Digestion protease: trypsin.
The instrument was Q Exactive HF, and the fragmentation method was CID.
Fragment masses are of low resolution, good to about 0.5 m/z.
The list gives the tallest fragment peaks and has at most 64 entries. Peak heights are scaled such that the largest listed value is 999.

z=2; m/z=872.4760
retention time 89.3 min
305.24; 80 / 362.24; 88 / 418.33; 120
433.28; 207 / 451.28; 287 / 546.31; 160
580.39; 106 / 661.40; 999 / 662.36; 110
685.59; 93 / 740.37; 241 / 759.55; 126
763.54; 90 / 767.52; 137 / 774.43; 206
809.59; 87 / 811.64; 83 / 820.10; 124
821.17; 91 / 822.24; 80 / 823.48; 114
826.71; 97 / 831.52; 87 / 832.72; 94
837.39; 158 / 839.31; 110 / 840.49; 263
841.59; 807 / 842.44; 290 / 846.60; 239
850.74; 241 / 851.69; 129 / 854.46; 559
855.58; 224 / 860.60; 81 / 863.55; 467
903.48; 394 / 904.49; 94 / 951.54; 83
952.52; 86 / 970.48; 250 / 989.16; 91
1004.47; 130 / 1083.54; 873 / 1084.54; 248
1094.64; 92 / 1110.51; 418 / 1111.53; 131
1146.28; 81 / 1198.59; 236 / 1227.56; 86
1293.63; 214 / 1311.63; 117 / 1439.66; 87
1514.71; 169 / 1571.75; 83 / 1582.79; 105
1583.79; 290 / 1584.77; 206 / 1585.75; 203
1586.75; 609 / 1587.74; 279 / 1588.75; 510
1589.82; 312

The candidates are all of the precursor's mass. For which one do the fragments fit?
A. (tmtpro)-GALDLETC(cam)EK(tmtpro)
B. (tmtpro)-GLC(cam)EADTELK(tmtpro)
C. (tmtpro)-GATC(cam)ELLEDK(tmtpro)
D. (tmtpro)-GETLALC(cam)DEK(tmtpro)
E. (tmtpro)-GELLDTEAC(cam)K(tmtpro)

A fits best. In terms of matched b and y ions, the counts are 16 for A, 3 for B, 6 for C, 5 for D and 5 for E.

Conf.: 99%
Peaks accounted for:
mz,ion
661.40,b4
1083.54,y6
841.59,y4
863.55,precursor-H2O++
903.48,b6
842.44,y4 13C
451.28,y1
970.48,y5
1084.54,y6 13C
740.37,y3
1198.59,y7
1293.63,b9
433.28,b2
774.43,b5
546.31,b3
1004.47,b7
1311.63,y8
823.48,y4-H2O
662.36,b4 13C
580.39,y2
904.49,b6 13C
362.24,b1